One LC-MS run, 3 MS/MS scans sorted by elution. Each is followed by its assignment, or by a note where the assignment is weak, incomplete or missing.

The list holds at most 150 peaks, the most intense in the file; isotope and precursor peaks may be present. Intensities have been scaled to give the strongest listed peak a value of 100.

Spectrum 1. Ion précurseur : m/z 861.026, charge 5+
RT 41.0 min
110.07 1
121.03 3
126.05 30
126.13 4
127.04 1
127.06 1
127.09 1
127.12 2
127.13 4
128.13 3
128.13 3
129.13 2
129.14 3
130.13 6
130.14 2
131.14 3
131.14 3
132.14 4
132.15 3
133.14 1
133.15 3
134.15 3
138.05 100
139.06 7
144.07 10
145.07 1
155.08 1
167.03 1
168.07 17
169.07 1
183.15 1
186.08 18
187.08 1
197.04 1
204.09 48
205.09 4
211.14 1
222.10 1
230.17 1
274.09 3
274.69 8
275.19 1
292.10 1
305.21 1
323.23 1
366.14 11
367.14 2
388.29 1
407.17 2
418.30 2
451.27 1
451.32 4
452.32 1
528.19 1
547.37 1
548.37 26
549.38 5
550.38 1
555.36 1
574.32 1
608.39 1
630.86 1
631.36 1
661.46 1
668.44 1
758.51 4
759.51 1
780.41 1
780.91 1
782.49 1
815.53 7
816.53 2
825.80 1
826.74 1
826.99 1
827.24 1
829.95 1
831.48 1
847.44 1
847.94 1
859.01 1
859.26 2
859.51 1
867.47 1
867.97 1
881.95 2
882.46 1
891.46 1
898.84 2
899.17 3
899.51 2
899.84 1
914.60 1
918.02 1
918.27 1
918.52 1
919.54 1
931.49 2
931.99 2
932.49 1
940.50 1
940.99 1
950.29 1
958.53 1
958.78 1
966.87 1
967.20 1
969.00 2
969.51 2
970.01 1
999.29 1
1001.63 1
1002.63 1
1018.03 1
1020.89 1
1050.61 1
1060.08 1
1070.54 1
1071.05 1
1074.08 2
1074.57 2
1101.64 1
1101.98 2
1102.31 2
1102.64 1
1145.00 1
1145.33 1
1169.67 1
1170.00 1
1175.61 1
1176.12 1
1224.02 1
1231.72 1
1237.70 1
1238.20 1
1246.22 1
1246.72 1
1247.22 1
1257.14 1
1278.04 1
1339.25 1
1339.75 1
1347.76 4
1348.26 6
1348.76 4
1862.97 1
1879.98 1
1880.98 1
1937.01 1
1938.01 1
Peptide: unknown
Observed mass: 4300.094 Da

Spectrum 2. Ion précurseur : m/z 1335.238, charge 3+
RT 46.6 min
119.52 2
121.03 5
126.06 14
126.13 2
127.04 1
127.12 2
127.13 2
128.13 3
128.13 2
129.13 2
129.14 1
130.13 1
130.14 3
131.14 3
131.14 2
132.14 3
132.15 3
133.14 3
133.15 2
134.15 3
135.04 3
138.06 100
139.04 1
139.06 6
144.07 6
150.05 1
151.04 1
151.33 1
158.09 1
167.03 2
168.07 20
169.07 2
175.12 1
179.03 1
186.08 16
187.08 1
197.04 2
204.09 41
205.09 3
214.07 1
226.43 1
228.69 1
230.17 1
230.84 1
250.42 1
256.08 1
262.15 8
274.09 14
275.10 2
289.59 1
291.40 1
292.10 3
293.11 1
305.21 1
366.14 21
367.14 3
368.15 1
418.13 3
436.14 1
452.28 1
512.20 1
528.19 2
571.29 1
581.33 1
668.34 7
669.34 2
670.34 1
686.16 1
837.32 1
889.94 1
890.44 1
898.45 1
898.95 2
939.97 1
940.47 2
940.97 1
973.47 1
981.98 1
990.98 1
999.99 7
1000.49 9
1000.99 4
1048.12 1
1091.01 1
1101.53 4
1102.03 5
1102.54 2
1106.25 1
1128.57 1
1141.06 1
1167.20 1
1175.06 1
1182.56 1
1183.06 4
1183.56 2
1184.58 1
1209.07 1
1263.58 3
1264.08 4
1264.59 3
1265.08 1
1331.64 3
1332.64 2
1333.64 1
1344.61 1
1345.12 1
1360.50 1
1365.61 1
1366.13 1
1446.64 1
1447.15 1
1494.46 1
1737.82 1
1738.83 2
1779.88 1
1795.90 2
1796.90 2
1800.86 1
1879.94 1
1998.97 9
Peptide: [TMTpro]-FENQTGFPPPDSR, glycosylated (about 2206 Da of glycan, composition uncertain), taking the precursor as the M+2 isotope peak
Reliability: probable
Observed mass: 4002.692 Da
Marked peaks: reporter ion 126.13 | reporter ion 127.12 | reporter ion 127.13 | reporter ion 128.13 | reporter ion 128.13 | reporter ion 129.13 | reporter ion 129.14 | reporter ion 130.13 | reporter ion 130.14 | reporter ion 131.14 | reporter ion 131.14 | reporter ion 132.14 | reporter ion 132.15 | reporter ion 133.14 | reporter ion 133.15 | reporter ion 134.15 | oxonium HexNAc fragment 138.06 | oxonium HexNAc fragment iso1 139.06 | oxonium HexNAc fragment 144.07 | oxonium HexNAc-2H2O 168.07 | oxonium HexNAc-2H2O iso1 169.07 | oxonium HexNAc-H2O 186.08 | oxonium HexNAc-H2O iso1 187.08 | oxonium HexNAc 204.09 | oxonium HexNAc iso1 205.09 | y2 262.15 | oxonium NeuAc-H2O 274.09 | oxonium NeuAc-H2O iso1 275.10 | oxonium NeuAc 292.10 | oxonium NeuAc iso1 293.11 | intact tag 305.21 | oxonium HexHexNAc 366.14 | oxonium HexHexNAc iso1 367.14 | oxonium HexHexNAc iso2 368.15 | b1 452.28 | oxonium Hex2HexNAc 528.19 | y6 668.34 | y6 iso1 669.34 | y6 iso2 670.34 | y9 973.47 | Y1^2+ 999.99 | Y1^2+ iso1 1000.49 | Y1^2+ iso2 1000.99 | y10 1101.53 | y10 iso1 1102.54 | Y3^2+ 1182.56 | Y4^2+ 1263.58 | Y4^2+ iso1 1264.08 | Y4^2+ iso2 1264.59 | Y4^2+ iso3 1265.08 | y12 1344.61 | Y0 1795.90 | Y0 iso1 1796.90 | Y1 1998.97

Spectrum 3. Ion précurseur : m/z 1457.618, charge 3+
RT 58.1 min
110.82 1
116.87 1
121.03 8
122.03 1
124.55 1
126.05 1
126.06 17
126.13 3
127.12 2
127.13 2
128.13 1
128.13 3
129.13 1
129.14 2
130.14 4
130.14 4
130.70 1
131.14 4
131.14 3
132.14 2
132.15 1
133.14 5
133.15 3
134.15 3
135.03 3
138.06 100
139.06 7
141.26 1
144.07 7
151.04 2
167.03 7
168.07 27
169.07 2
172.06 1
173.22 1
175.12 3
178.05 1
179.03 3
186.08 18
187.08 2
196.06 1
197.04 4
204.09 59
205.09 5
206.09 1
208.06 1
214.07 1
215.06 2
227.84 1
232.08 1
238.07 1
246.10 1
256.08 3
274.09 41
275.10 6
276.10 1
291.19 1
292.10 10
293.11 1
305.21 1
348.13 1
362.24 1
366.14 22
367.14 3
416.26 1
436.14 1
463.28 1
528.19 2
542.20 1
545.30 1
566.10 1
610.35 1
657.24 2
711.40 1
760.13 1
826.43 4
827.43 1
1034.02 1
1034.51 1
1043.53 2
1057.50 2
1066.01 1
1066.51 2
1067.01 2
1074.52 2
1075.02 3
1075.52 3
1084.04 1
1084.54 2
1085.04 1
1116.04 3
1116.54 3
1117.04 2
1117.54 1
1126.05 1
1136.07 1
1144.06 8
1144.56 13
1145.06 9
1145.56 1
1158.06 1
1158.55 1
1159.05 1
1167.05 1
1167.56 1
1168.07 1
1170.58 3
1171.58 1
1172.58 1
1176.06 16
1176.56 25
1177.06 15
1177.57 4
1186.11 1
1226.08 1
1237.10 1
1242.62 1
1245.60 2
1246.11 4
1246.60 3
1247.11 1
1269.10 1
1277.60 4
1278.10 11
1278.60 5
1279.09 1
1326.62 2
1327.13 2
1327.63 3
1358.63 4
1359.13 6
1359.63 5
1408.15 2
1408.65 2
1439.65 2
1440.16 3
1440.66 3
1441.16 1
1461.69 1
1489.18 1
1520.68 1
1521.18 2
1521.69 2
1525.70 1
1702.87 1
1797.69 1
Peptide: [TMTpro]-GTFTDC[Carbamidomethyl]ALANM[Oxidation]TEQIR carrying about 2223 Da of N-glycan of unsettled composition
Reliability: probable
Observed mass: 4369.832 Da
Marked peaks: reporter ion 126.13 | reporter ion 127.12 | reporter ion 127.13 | reporter ion 128.13 | reporter ion 128.13 | reporter ion 129.13 | reporter ion 129.14 | reporter ion 130.14 | reporter ion 130.14 | reporter ion 131.14 | reporter ion 131.14 | reporter ion 132.14 | reporter ion 132.15 | reporter ion 133.14 | reporter ion 133.15 | reporter ion 134.15 | oxonium HexNAc fragment 138.06 | oxonium HexNAc fragment iso1 139.06 | oxonium HexNAc fragment 144.07 | oxonium HexNAc-2H2O 168.07 | oxonium HexNAc-2H2O iso1 169.07 | y1 175.12 | oxonium HexNAc-H2O 186.08 | oxonium HexNAc-H2O iso1 187.08 | oxonium HexNAc 204.09 | oxonium HexNAc iso1 205.09 | oxonium HexNAc iso2 206.09 | intact tag 305.21 | b1 362.24 | oxonium HexHexNAc 366.14 | oxonium HexHexNAc iso1 367.14 | oxonium Hex2HexNAc 528.19 | y4 545.30 | b5 826.43 | b5 iso1 827.43 | b7 1057.50 | y9-17 1074.52 | y9-17 iso1 1075.52 | b8 1170.58 | b8 iso1 1171.58 | Y1^2+ 1176.06 | Y1^2+ iso1 1176.56 | Y1^2+ iso2 1177.06 | Y1^2+ iso3 1177.57 | Y2^2+ 1277.60 | Y2^2+ iso1 1278.10 | Y2^2+ iso2 1278.60 | Y3^2+ 1358.63 | Y3^2+ iso1 1359.13 | Y3^2+ iso2 1359.63 | Y4^2+ 1439.65 | Y4^2+ iso1 1440.16 | Y4^2+ iso2 1440.66 | Y4^2+ iso3 1441.16 | y13-18 1520.68 | y13-18 iso1 1521.69

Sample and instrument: Sample from Homo sapiens. Experimental condition: material: aortic valve leaflet; extract: guanidine HCl extract, glycopeptide enriched (HILIC-Z); multiplexed groups: control valve, noncalcified and calcified regions of diseased valve, pooled reference. The digest was prepared with trypsin. Fragmentation was carried out by HCD, with Orbitrap Ascend as the instrument.